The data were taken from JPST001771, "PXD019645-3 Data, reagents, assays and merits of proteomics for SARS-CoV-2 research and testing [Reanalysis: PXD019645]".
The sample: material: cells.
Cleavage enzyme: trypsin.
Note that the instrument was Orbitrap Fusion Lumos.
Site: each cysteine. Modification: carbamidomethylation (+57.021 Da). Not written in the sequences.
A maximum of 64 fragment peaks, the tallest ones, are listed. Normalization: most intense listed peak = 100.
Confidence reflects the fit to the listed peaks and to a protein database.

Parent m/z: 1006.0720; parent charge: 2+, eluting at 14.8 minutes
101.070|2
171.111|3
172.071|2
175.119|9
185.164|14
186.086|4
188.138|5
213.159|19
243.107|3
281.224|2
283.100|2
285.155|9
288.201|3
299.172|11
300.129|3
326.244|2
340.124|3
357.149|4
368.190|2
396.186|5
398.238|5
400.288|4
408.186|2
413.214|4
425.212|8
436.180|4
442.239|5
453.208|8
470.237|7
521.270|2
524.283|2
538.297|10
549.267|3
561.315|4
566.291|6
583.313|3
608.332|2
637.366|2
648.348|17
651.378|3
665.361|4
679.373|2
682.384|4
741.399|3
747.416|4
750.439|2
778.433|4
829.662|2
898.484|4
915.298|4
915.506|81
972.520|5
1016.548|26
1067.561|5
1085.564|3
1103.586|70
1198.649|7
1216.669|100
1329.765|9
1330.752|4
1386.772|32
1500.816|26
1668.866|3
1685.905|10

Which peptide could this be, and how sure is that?
LVIGQNGILSTPAVSCIIR (99%)

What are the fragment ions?
101.07 [immonium Q], 171.11 [internal IG], 172.07 [internal NG], 175.12 [y1], 185.16 [a2], 186.09 [internal GQ], 213.16 [b2], 243.11 [internal QN], 285.16 [internal NGI], 288.20 [y2], 299.17 [internal IGQ], 300.13 [internal GQN], 326.24 [b3], 357.15 [internal GQNG], 398.24 [internal VIGQ], 413.21 [internal IGQN], 561.32 [y4], 608.33 [b6-NH3], 648.35 [y5], 665.36 [b7-NH3], 682.38 [b7], 747.42 [y6], 898.48 [y8-NH3], 915.51 [y8], 1016.55 [y9], 1085.56 [y10-H2O], 1103.59 [y10], 1198.65 [y11-H2O], 1216.67 [y11], 1329.77 [y12], 1386.77 [y13], 1500.82 [y14], 1668.87 [y16-NH3], 1685.91 [y16]

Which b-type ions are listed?
b2, b3 and b7.